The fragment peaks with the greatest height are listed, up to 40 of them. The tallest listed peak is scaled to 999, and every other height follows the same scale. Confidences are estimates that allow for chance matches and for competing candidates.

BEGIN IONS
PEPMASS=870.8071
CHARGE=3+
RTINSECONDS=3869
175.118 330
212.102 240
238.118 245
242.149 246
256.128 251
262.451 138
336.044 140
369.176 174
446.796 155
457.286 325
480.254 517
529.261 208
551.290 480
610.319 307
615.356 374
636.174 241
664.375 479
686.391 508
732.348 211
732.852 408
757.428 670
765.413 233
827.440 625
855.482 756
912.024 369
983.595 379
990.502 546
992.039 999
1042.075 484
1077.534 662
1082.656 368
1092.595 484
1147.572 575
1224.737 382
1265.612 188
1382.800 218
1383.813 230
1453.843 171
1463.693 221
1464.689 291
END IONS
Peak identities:
175.118	y1
238.118	internal GTP-H2O
242.149	internal IQ
256.128	internal GTP
457.286	y4
529.261	b5
610.319	b6-H2O
615.356	y6
686.391	y7
757.428	y8
855.482	y19^2
912.024	y20^2
983.595	y10
992.039	y21^2
1082.656	y11
1224.737	y13
1382.800	y15
1383.813	y15 M+1
1453.843	y16
Likeliest peptide: ADIQTVC[+57.0215]LGQAASAAAVLLAAGTPGKR, 99%
Monoisotopic mass: 2609.3959 Da; Intensity explained: 49%; Bonds covered: 14 of 26; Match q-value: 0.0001; Protein match: ATP-dependent Clp protease proteolytic subunit (clpP, I7GDX1); Residues: 102-128; Taxon: Mycolicibacterium smegmatis
Probably mixed in: KPTVAWAETYPGTMSYYLASAFR (3+, m/z 870.76): y4 480.254, y5 551.290, y6 664.375, y7 827.440, y8 990.502, y9 1077.534, b10 1147.572, y13 1463.693

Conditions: The sample material stems from Mycolicibacterium smegmatis. Conditions of this sample: material: cells; genotype: ApeB-FLAG; treatment: anhydrotetracycline induction; dose: 10 ng/mL anhydrotetracycline; time: stationary phase (24 h); medium: Middlebrook 7H9 with 0.2% glycerol and 0.05% Tween 80; extract: anti-FLAG immunoprecipitation eluate. The protease here was trypsin. The instrument was Orbitrap Fusion Lumos, and the fragmentation method was HCD.